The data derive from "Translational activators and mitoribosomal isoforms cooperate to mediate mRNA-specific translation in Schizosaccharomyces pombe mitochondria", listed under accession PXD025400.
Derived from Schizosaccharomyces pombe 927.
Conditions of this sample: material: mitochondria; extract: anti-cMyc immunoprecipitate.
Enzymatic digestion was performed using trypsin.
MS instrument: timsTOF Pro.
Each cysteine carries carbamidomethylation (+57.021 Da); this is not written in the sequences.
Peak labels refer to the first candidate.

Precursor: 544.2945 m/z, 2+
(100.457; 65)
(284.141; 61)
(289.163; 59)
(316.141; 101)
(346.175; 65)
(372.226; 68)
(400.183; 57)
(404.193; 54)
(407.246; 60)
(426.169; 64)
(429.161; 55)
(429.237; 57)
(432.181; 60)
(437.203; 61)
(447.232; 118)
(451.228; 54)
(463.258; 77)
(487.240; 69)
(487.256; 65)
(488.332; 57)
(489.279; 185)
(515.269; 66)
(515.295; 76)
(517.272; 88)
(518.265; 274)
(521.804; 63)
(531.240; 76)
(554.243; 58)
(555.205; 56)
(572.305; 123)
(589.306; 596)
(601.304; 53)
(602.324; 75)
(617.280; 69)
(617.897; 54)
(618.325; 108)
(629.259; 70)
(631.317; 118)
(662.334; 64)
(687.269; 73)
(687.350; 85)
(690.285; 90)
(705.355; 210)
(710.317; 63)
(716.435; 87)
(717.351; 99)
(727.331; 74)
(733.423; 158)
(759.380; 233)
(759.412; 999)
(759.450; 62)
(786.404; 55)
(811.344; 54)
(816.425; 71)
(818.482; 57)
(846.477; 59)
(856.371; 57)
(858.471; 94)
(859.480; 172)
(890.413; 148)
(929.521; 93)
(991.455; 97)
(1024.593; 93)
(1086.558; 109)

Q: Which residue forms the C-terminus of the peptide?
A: Arginine (R)

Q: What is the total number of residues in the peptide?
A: It contains 12 residues.

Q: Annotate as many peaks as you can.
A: 289.163 [y(2)] | 447.232 [y(4)] | 518.265 [y(5)] | 589.306 [y(6)] | 759.412 [y(8)] | 858.471 [y(9)] | 929.521 [y(10)]

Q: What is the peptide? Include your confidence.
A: GTAVGLAASANR
How sure: almost certain, 99%

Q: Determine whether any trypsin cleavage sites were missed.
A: Missed cleavages: none.

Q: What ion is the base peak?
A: What appears at m/z 759.412 is y(8), namely the last 8 residues (GLAASANR), charge 1+.

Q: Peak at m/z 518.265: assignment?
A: The peak at m/z 518.265 belongs to y(5), i.e. the last 5 residues (ASANR), charge 1+.